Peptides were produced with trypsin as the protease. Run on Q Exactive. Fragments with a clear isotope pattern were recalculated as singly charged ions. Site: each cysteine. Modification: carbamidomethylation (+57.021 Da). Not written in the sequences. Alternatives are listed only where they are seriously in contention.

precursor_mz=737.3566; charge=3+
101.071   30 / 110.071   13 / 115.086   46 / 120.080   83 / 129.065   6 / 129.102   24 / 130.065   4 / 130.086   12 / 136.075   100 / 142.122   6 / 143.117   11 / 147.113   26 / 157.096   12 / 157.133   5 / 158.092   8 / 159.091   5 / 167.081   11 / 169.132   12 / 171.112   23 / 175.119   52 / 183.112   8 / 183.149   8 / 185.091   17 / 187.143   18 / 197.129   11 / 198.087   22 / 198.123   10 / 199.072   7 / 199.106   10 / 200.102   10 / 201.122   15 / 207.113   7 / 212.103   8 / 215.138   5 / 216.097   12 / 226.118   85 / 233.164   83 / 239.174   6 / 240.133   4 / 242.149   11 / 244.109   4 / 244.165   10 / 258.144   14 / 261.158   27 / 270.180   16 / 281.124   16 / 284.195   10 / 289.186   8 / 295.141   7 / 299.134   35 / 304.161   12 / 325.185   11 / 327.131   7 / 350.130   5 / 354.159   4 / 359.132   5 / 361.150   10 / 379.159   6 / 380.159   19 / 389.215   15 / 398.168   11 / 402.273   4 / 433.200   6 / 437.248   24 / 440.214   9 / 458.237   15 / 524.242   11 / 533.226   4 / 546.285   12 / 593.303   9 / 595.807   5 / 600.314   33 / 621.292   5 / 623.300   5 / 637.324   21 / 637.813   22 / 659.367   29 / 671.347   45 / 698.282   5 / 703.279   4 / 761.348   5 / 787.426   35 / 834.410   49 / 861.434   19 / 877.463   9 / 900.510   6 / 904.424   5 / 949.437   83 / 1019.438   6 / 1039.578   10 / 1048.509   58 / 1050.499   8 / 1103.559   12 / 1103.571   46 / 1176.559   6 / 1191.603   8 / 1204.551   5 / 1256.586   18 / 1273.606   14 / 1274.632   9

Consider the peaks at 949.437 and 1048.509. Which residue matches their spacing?
With a residue mass of 99.068, valine (V) matches the gap of 99.072.

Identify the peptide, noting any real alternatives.
FIQSYPSNPQVDYAYYVR (confidence 0.99)

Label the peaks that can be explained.
imm. Q 101.071, imm. F 120.080, imm. Y 136.075, int PS-CO 157.096, y1-NH3 158.092, int PS-H2O 167.081, y1 175.119, int PS 185.091, int QS-H2O 198.087, int PQ-CO 198.123, int NP 212.103, int QS 216.097, int PQ 226.118, a2 233.164, int IQ 242.149, b2 261.158, int PSN-H2O 281.124, int PSN 299.134, int PQV 325.185, int YY 327.131, int DYA 350.130, int QSY-H2O 361.150, int QSY 379.159, b3 389.215, int YAY 398.168, y3 437.248, int PQVD 440.214, b4-H2O 458.237, int PSNPQ 524.242, y4 600.314, b5-H2O 621.292, y5 671.347, y6 834.410, y7 949.437, y8 1048.509, y9 1176.559, y10-NH3 1256.586, y10 1273.606

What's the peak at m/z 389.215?
At m/z 389.215: b3, corresponding to the first 3 residues (FIQ), charge 1+.